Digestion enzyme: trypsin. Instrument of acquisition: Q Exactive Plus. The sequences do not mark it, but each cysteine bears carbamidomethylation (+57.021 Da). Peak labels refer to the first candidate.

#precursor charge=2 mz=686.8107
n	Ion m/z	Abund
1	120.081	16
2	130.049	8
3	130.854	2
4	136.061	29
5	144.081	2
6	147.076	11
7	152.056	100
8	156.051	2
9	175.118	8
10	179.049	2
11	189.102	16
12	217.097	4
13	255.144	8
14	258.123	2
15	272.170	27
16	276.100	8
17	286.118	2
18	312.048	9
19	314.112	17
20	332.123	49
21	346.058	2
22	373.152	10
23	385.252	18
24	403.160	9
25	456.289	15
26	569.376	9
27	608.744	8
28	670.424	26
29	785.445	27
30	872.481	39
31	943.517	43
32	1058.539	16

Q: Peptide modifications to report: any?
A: Yes, the peptide has phosphorylation on S1.

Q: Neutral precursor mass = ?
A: Neutral mass: 1371.607 Da; formula: (m/z − 1.00728) × 2.

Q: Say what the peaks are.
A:
ion	m/z
y1	175.118
y2	272.170
y3	385.252
y4	456.289
y5	569.376
y6	670.424
y7	785.445
y8	872.481
y9	943.517
y10	1058.539
y2-NH3	255.144
b2-H3PO4	217.097
b3-H3PO4	332.123
b4-H3PO4	403.160
imm(F)	120.081

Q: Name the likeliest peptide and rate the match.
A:
- S(+79.97)FDASDTLALPR: confident, 99%

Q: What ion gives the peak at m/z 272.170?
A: m/z 272.170: y2, the last 2 residues (PR), charge 1+.

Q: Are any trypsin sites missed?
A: Missed cleavages: none.